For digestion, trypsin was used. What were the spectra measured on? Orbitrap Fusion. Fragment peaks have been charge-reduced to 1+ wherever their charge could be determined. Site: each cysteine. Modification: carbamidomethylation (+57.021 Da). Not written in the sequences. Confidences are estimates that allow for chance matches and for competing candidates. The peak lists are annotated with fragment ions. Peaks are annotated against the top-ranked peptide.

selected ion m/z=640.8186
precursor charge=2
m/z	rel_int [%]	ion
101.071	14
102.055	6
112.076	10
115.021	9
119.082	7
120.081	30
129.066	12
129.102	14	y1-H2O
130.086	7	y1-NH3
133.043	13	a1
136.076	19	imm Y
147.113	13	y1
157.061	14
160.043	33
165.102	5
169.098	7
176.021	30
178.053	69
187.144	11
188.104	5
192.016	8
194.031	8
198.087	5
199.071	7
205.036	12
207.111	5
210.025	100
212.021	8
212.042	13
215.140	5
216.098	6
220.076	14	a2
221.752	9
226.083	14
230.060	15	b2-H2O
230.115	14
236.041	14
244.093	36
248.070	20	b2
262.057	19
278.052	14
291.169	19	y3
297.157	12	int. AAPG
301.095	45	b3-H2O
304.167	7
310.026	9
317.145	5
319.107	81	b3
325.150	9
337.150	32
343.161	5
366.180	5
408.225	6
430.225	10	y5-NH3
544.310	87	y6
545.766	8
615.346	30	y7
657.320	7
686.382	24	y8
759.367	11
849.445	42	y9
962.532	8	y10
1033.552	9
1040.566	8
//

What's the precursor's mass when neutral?
That works out to 1279.623 Da: (m/z − 1.00728) × 2.

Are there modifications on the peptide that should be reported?
Nope.

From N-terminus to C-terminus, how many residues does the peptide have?
It has 13 residues.

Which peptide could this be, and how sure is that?
CSALYAAPGVSGK (very high)

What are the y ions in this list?
y1, y3, y6, y7, y8, y9 and y10.

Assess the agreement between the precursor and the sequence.
Using the theoretical m/z of 640.8188, one obtains an error of -0.3 ppm.

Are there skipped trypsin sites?
No missed cleavages.